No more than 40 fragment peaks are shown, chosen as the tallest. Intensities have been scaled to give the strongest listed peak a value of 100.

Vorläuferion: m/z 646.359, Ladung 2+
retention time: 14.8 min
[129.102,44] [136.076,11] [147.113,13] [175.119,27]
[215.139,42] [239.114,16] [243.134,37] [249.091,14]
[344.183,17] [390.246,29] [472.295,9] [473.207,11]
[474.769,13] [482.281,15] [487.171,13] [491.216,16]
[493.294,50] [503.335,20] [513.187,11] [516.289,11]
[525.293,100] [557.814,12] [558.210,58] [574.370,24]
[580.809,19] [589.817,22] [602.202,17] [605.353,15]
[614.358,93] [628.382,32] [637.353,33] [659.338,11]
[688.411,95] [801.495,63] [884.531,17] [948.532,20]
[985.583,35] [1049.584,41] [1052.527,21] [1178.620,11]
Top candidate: LETM(ox)INAISKR
ID confidence: firm, 99%
Formula: C54H98N16O18S; Theoretical neutral mass: 1290.6966 Da; Bonds covered: 9 of 10; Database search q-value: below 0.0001; Taxon: Methanococcus maripaludis
Assignments:
y1	175.119
a2	215.139
b2	243.134
TM(ox) internal	249.091
b3	344.183
y3	390.246
b4-H2O	473.207
y8 2+	474.769
b4	491.216
y9-CH4SO 2+	493.294
y4	503.335
y9-H2O 2+	516.289
y9 2+	525.293
y10-CH4SO 2+	557.814
y5	574.370
y10-H2O 2+	580.809
y10 2+	589.817
prec-CH4SO 2+	614.358
prec-H2O 2+	637.353
y6	688.411
y7	801.495
y8-CH4SO	884.531
y8	948.532
y9-CH4SO	985.583
y9	1049.584
y10	1178.620

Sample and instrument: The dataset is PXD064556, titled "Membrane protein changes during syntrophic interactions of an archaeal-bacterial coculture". Species in the dataset: Nitratidesulfovibrio vulgaris str. Hildenborough and Methanococcus maripaludis S2. Stationary-phase cells pelleted, washed, sonicated in Tris; 100 µg protein reduced, alkylated and trypsin-digested by protein aggregation capture; peptides analysed by EASY nanoLC1000 with Orbitrap Exploris 480 MS/MS, label-free. Conditions of this sample: treatment: monoculture; material: whole cells; medium: CCMA medium, anaerobic, 37 °C; time: stationary phase. Protease used: trypsin. Tandem mass spectra were obtained on Orbitrap Exploris 480 by means of HCD fragmentation.